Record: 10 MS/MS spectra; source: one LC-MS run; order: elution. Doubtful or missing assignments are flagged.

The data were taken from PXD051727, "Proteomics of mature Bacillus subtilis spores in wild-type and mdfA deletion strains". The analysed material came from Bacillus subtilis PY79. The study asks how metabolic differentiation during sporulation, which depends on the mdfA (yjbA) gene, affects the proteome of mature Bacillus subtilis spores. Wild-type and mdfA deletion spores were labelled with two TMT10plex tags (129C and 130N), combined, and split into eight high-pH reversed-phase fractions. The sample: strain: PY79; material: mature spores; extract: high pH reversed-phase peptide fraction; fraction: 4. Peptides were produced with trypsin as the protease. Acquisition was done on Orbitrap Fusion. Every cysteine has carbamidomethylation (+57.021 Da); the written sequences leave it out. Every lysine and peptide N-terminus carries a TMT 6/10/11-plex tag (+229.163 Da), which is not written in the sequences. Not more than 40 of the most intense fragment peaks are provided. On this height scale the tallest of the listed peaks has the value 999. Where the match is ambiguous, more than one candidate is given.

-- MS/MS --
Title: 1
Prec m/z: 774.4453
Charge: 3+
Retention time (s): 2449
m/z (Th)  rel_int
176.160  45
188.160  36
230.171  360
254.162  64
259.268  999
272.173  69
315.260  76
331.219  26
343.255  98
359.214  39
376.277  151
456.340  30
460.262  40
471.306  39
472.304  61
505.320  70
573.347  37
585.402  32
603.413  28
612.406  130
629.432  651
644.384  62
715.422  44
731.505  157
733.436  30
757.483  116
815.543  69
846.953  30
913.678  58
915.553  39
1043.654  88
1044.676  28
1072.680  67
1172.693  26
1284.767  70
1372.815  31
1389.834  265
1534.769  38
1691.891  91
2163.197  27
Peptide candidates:
1) ETLAAKPDEYDPRK isolated at M+1 (prob. 99%)
Peak labels: 376.277 (y1 +K), 629.432 (y3 +PR), 359.214 (b1 +E), 460.262 (b2 +T), 573.347 (b3 +L), 644.384 (b4 +A), 715.422 (b5 +A), 1072.680 (b6 +K), 1284.767 (b8 +PD), 1691.891 (b11 +EYD), 612.406 (y3-17), 331.219 (a1), 230.171 (intact tag)

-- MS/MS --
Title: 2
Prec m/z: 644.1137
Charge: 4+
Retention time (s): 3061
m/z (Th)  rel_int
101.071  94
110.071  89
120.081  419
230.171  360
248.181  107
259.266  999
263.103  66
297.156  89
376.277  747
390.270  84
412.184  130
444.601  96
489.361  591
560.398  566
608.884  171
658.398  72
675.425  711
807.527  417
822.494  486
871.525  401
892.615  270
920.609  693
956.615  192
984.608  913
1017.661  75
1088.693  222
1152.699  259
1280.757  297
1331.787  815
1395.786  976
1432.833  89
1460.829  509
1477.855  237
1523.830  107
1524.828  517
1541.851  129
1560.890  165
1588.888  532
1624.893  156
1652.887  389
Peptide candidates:
1) M(+15.99)KHLPAQDEQVFN(+0.98)AIK (prob. 90%)
Peak labels: 376.277 (y1 +K), 489.361 (y2 +I), 560.398 (y3 +A), 675.425 (y4 +N(+0.98)), 822.494 (y5 +F), 871.525 (b3 +M(+15.99)KH), 984.608 (b4 +L), 1152.699 (b6 +PA), 1280.757 (b7 +Q), 1395.786 (b8 +D), 1524.828 (b9 +E), 1652.887 (b10 +Q), 658.398 (y4-17), 807.527 (b3-64), 920.609 (b4-64), 1017.661 (b5-64), 1331.787 (b8-64), 1460.829 (b9-64), 1588.888 (b10-64), 956.615 (a4), 1624.893 (a10), 263.103 (int. FN(+0.98)), 297.156 (int. PAQ), 412.184 (int. PAQD), 101.071 (immonium Q), 110.071 (immonium H), 120.081 (immonium F), 230.171 (intact tag)

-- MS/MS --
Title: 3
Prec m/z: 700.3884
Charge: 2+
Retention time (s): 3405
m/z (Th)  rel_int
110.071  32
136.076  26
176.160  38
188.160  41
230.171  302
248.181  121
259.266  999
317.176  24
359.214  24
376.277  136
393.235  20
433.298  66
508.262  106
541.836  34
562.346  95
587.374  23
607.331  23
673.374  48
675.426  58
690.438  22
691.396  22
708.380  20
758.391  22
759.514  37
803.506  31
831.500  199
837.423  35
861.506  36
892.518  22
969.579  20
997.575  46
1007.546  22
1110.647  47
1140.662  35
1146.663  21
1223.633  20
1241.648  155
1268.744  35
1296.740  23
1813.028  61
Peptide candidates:
1) YDVTEWK isolated at M+1 (prob. 80%)
Peak labels: 376.277 (y1 +K), 691.396 (y3 +EW), 393.235 (b1 +Y), 508.262 (b2 +D), 607.331 (b3 +V), 708.380 (b4 +T), 837.423 (b5 +E), 136.076 (immonium Y), 230.171 (intact tag)

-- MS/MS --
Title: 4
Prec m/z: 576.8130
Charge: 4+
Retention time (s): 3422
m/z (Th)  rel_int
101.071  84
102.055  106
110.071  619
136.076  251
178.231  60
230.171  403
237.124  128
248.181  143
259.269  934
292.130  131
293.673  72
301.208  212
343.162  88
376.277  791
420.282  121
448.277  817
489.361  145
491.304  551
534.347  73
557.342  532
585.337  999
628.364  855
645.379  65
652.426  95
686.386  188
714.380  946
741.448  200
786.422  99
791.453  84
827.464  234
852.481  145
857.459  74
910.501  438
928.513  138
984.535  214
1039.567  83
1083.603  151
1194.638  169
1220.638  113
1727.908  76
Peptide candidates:
1) AFHELTYQVDQLHDK isolated at M+2 (prob. 99%)
Peak labels: 376.277 (y1 +K), 491.304 (y2 +D), 628.364 (y3 +H), 741.448 (y4 +L), 984.535 (y6 +DQ), 1083.603 (y7 +V), 301.208 (b1 +A), 448.277 (b2 +F), 585.337 (b3 +H), 714.380 (b4 +E), 827.464 (b5 +L), 928.513 (b6 +T), 852.481 (y5-17), 1194.638 (y8-17), 786.422 (y11-17(2+)), 910.501 (b6-18), 420.282 (a2), 557.342 (a3), 686.386 (a4), 292.130 (int. YQ), 343.162 (int. QVD), 101.071 (immonium Q), 102.055 (immonium E), 110.071 (immonium H), 136.076 (immonium Y), 230.171 (intact tag)

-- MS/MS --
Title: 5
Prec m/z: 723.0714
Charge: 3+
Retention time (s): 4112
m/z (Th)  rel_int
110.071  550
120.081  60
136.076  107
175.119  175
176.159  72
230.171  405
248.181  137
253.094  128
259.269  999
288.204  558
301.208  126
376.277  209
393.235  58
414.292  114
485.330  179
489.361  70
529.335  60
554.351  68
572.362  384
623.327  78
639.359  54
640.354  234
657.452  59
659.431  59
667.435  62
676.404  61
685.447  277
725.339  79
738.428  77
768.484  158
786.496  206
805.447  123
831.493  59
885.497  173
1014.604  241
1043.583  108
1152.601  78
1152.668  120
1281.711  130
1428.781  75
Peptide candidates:
1) AIASITLDHEFVVHDIR isolated at M+2 (prob. 99%)
Peak labels: 175.119 (y1 +R), 288.204 (y2 +I), 639.359 (y5 +VHD), 738.428 (y6 +V), 885.497 (y7 +F), 301.208 (b1 +A), 414.292 (b2 +I), 485.330 (b3 +A), 572.362 (b4 +S), 685.447 (b5 +I), 786.496 (b6 +T), 1014.604 (b8 +LD), 554.351 (b4-18), 667.435 (b5-18), 768.484 (b6-18), 657.452 (a5), 253.094 (int. DH), 110.071 (immonium H), 120.081 (immonium F), 230.171 (intact tag)

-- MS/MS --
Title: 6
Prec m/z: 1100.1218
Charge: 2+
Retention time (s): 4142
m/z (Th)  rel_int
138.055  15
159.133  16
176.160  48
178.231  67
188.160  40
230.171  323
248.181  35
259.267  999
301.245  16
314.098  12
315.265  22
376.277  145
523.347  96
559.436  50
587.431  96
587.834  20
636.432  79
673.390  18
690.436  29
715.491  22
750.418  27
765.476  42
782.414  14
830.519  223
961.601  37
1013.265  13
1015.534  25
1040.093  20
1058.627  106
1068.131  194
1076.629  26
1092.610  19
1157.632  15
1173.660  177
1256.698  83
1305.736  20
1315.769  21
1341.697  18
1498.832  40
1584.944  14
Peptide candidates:
1) KQDIDDM(+15.99)IELFK isolated at M+1 (prob. 99%)
Peak labels: 376.277 (y1 +K), 523.347 (y2 +F), 636.432 (y3 +L), 765.476 (y4 +E), 587.431 (b1 +K), 715.491 (b2 +Q), 830.519 (b3 +D), 1058.627 (b5 +ID), 1173.660 (b6 +D), 961.601 (y6-64), 1076.629 (y7-64), 1256.698 (b7-64), 1498.832 (b9-64), 559.436 (a1), 230.171 (intact tag)

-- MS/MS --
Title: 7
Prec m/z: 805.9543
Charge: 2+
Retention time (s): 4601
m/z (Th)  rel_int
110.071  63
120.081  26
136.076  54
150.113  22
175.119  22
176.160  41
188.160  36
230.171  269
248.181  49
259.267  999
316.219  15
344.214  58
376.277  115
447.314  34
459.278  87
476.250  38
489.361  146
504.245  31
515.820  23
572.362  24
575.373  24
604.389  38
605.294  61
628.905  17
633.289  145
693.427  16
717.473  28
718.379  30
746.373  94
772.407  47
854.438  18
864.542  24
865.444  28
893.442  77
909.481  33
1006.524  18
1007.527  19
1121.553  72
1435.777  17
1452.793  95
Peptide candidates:
1) NCELFLDLK isolated at M+1 (prob. 99%)
Peak labels: 376.277 (y1 +K), 489.361 (y2 +L), 604.389 (y3 +D), 717.473 (y4 +L), 864.542 (y5 +F), 344.214 (b1 +N), 504.245 (b2 +C), 633.289 (b3 +E), 746.373 (b4 +L), 893.442 (b5 +F), 1006.524 (b6 +L), 1121.553 (b7 +D), 316.219 (a1), 476.250 (a2), 605.294 (a3), 718.379 (a4), 865.444 (a5), 120.081 (immonium F), 230.171 (intact tag), 1007.527 (b6+i)

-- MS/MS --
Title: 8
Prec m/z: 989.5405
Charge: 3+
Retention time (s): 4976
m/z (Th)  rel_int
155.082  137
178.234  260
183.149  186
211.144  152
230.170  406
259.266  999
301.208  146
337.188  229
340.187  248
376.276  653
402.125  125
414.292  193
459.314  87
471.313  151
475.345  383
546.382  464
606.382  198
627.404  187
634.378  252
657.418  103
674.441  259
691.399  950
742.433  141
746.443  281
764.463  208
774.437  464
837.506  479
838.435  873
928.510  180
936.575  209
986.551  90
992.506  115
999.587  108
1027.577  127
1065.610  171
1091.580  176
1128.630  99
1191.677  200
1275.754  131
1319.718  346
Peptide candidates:
1) VQAVHPITDELIVAEAPFPADM(+15.99)K isolated at M+1 (prob. 40%)
Peak labels: 376.276 (y1 +K), 627.404 (b4), 764.463 (b5 +H), 1319.718 (b10), 459.314 (y2-64), 742.433 (y5-64), 986.551 (y7-64), 746.443 (b5-18), 230.170 (intact tag)

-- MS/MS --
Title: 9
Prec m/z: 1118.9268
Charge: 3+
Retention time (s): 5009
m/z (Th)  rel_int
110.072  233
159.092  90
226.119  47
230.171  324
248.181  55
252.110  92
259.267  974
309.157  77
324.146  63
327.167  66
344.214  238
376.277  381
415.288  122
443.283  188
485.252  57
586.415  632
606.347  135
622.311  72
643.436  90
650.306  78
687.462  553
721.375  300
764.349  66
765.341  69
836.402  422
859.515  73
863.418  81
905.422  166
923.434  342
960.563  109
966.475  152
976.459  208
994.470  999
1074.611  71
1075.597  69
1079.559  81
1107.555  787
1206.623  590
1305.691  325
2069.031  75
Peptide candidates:
1) NVYDDSAIVVPAGTWHNVINTGN(+0.98)TPLK (prob. 98%)
Peak labels: 376.277 (y1 +K), 586.415 (y3 +PL), 687.462 (y4 +T), 859.515 (y6 +GN(+0.98)), 960.563 (y7 +T), 1074.611 (y8 +N), 344.214 (b1 +N), 443.283 (b2 +V), 606.347 (b3 +Y), 721.375 (b4 +D), 836.402 (b5 +D), 923.434 (b6 +S), 994.470 (b7 +A), 1107.555 (b8 +I), 1206.623 (b9 +V), 1305.691 (b10 +V), 2069.031 (b17), 905.422 (b6-18), 976.459 (b7-18), 415.288 (a2), 966.475 (a7), 1079.559 (a8), 226.119 (int. PAG), 252.110 (int. HN), 324.146 (int. WH), 327.167 (int. PAGT), 650.306 (int. PAGTWH), 110.072 (immonium H), 159.092 (immonium W), 230.171 (intact tag)

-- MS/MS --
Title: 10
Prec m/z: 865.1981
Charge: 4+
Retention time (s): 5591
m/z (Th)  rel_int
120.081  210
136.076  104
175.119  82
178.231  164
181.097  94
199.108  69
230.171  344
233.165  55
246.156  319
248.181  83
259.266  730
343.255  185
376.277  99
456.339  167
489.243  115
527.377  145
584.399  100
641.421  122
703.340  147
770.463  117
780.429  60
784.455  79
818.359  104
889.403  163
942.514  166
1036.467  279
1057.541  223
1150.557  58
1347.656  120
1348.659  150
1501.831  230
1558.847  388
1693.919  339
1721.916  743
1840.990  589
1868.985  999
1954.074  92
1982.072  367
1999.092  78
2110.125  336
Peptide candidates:
1) LLAGGEGDDSKGYFIQPTIFADVDENAR isolated at M+1 (prob. 98%)
Peak labels: 175.119 (y1 +R), 246.156 (y2 +A), 489.243 (y4 +EN), 703.340 (y6 +VD), 818.359 (y7 +D), 889.403 (y8 +A), 1036.467 (y9 +F), 1347.656 (y12 +PTI), 343.255 (b1 +L), 456.339 (b2 +L), 527.377 (b3 +A), 584.399 (b4 +G), 641.421 (b5 +G), 770.463 (b6 +E), 942.514 (b8 +GD), 1057.541 (b9 +D), 1501.831 (b11 +SK), 1558.847 (b12 +G), 1721.916 (b13 +Y), 1868.985 (b14 +F), 1982.072 (b15 +I), 2110.125 (b16 +Q), 1693.919 (a13), 1840.990 (a14), 1954.074 (a15), 181.097 (int. PT-18), 199.108 (int. PT), 120.081 (immonium F), 136.076 (immonium Y), 230.171 (intact tag), 1348.659 (y12+i)